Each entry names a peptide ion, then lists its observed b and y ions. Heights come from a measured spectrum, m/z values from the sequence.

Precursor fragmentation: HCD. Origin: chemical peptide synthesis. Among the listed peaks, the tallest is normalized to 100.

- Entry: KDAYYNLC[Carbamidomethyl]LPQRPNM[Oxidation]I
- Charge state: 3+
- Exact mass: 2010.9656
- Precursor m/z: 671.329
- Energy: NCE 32
871.445|100 <y7>
436.226|48 <y7 2+>
755.336|33 <b6>
868.420|28 <b7>
478.230|17 <b4>
641.293|17 <b5>
1028.451|14 <b8>
132.102|9 <y1>
774.393|9 <y6>
984.530|9 <y8>
646.334|9 <y5>
434.714|9 <b7 2+>
378.172|7 <b6 2+>
490.233|7 <y4>
244.129|7 <b2>
867.425|6 <b14 2+>
1141.535|6 <b9>
761.877|5 <b12 2+>
315.166|4 <b3>
279.137|4 <y2>
1144.560|4 <y9>
940.943|2 <b15 2+>
629.326|2 <y10 2+>
321.150|1 <b5 2+>
514.729|1 <b8 2+>
393.180|1 <y3>
571.271|1 <b9 2+>
$$$$

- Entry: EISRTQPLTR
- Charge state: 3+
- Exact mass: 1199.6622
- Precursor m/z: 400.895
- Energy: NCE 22
486.303|100 <y4>
479.775|41 <y8 2+>
243.655|22 <y4 2+>
389.251|10 <y3>
276.167|10 <y2>
175.119|4 <y1>
536.317|4 <y9 2+>
436.259|3 <y7 2+>
243.134|2 <b2>
614.362|1 <y5>
$$$$

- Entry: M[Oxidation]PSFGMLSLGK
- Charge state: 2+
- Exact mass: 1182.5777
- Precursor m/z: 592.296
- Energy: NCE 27
939.497|100 <y9>
705.396|99 <y7>
245.095|76 <b2>
852.465|60 <y8>
404.250|58 <y4>
204.134|53 <y2>
1036.550|50 <y10>
518.778|47 <y10 2+>
517.334|41 <y5>
317.218|25 <y3>
648.375|17 <y6>
332.127|16 <b3>
147.113|12 <y1>
479.196|9 <b4>
867.374|8 <b8>
780.342|5 <b7>
667.258|5 <b6>
980.458|5 <b9>
470.252|3 <y9 2+>
$$$$

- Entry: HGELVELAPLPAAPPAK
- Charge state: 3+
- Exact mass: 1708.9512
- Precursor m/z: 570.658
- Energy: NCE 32
651.382|100 <y7>
665.325|79 <b6>
412.255|64 <y4>
326.195|56 <y7 2+>
849.446|50 <b8>
861.519|43 <y9>
778.409|38 <b7>
536.283|18 <b5>
483.293|12 <y5>
389.708|11 <b7 2+>
437.214|11 <b4>
425.227|8 <b8 2+>
554.330|7 <y6>
333.166|7 <b6 2+>
764.466|5 <y8>
431.263|5 <y9 2+>
324.130|4 <b3>
315.203|4 <y3>
1059.583|4 <b10>
932.556|3 <y10>
268.645|3 <b5 2+>
147.113|2 <y1>
195.088|2 <b2>
382.737|2 <y8 2+>
473.753|1 <b9 2+>
946.499|1 <b9>
466.782|1 <y10 2+>
218.150|1 <y2>
1045.641|1 <y11>
$$$$

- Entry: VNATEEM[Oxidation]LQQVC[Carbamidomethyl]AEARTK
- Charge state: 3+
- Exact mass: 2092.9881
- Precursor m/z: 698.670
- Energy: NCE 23
940.946|100 <y16 2+>
905.427|65 <y15 2+>
214.119|47 <b2>
854.903|44 <y14 2+>
997.967|28 <y17 2+>
790.382|23 <y13 2+>
285.156|20 <b3>
725.861|9 <y12 2+>
386.203|5 <b4>
835.409|5 <y7>
652.343|5 <y11 2+>
595.801|3 <y10 2+>
531.772|2 <y9 2+>
515.246|2 <b5>
934.477|2 <y8>
467.742|2 <y8 2+>
418.208|2 <y7 2+>
675.378|2 <y6>
644.289|1 <b6>
1032.467|1 <b9>
1062.536|1 <y9>
475.299|1 <y4>
147.113|1 <y1>
$$$$

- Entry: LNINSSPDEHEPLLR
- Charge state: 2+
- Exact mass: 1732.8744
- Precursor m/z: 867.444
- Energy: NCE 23
1105.564|100 <y9>
498.340|67 <y4>
753.881|64 <y13 2+>
228.134|60 <b2>
697.339|52 <y12 2+>
1279.628|35 <y11>
1236.549|34 <b11>
1192.596|31 <y10>
1393.671|24 <y12>
764.441|22 <y6>
175.119|20 <y1>
810.902|16 <y14 2+>
627.382|14 <y5>
629.325|10 <b6>
1107.506|9 <b10>
893.484|9 <y7>
455.261|8 <b4>
640.318|7 <y11 2+>
341.218|7 <b3>
596.801|5 <y10 2+>
$$$$

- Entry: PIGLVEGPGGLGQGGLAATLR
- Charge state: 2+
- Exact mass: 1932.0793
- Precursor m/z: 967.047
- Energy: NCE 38
268.166|100 <b3>
1324.733|58 <y15>
381.250|44 <b4>
1267.712|38 <y14>
943.532|34 <y10>
1453.776|33 <y16>
211.144|25 <b2>
758.452|21 <y8>
175.119|19 <y1>
1552.844|13 <y17>
1113.637|12 <y12>
531.325|10 <y5>
460.288|9 <y4>
1056.616|9 <y11>
389.251|8 <y3>
1170.659|8 <y13>
886.510|7 <y9>
480.318|7 <b5>
701.430|6 <y7>
288.203|5 <y2>
609.361|3 <b6>
1722.950|3 <y19>
634.359|3 <y14 2+>
644.409|3 <y6>
1289.685|2 <b15>
666.382|2 <b7>
662.870|1 <y15 2+>
877.478|1 <b10>
$$$$

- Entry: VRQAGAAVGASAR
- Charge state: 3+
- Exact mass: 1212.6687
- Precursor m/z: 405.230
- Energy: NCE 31
461.247|100 <y5>
654.368|60 <b7>
583.331|27 <b6>
560.315|18 <y6>
404.225|12 <y4>
175.119|11 <y1>
333.188|11 <y3>
512.294|8 <b5>
631.352|4 <y7>
292.169|4 <b6 2+>
327.688|2 <b7 2+>
810.458|2 <b9>
753.437|2 <b8>
280.661|2 <y6 2+>
246.156|2 <y2>
384.235|2 <b3>
$$$$

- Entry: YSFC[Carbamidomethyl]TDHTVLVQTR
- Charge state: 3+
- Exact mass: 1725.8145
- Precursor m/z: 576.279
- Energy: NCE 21
738.867|100 <y12 2+>
782.383|59 <y13 2+>
665.333|35 <y11 2+>
251.103|31 <b2>
616.378|20 <y5>
585.317|12 <y10 2+>
503.294|11 <y4>
556.229|9 <b9 2+>
404.225|7 <y3>
715.446|6 <y6>
662.306|5 <b11 2+>
506.695|4 <b8 2+>
612.771|4 <b10 2+>
308.692|3 <y5 2+>
175.119|3 <y1>
1111.451|3 <b9>
534.793|2 <y9 2+>
816.494|2 <y7>
456.171|2 <b7 2+>
252.150|2 <y4 2+>
276.167|1 <y2>
477.280|1 <y8 2+>
398.171|1 <b3>
$$$$